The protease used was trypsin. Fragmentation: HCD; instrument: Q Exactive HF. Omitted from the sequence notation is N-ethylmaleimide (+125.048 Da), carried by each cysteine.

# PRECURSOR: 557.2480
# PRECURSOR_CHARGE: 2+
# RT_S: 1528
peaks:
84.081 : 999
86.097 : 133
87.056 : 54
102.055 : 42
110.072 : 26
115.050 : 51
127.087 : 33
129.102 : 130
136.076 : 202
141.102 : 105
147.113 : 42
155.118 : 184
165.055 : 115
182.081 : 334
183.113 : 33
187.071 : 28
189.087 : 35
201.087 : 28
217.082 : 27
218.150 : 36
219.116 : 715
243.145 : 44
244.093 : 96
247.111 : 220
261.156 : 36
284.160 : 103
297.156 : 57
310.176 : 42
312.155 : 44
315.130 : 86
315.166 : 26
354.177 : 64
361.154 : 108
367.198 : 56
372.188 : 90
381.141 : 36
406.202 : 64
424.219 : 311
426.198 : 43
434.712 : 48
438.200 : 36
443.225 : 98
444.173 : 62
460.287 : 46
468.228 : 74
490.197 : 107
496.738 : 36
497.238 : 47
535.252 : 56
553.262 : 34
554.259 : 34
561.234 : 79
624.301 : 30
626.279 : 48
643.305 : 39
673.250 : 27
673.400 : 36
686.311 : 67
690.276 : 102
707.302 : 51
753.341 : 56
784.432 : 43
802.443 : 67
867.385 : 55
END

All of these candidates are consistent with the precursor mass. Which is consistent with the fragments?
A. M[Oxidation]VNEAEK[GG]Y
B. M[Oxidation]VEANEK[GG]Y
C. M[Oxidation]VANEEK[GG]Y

Chosen: A (M[Oxidation]VNEAEK[GG]Y). Count of matched b and y ions: 11 for A, 7 for B and 7 for C.

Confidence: high
What each peak is: y1 = 182.08 | y2 = 424.22 | y3 = 553.26 | y4 = 624.30 | y5 = 753.34 | y6 = 867.39 | b2 = 247.11 | b3 = 361.15 | b4 = 490.20 | b5 = 561.23 | b6 = 690.28 | y3-H2O = 535.25 | b2-CH4SO = 183.11 | b3-CH4SO = 297.16 | b4-CH4SO = 426.20 | b5-CH4SO = 497.24 | b6-CH4SO = 626.28 | b6-NH3 = 673.25 | a2 = 219.12 | NEA internal = 315.13 | AEK[GG] internal = 443.23 | NEAE internal = 444.17 | imm. N = 87.06 | imm. E = 102.06 | imm. Y = 136.08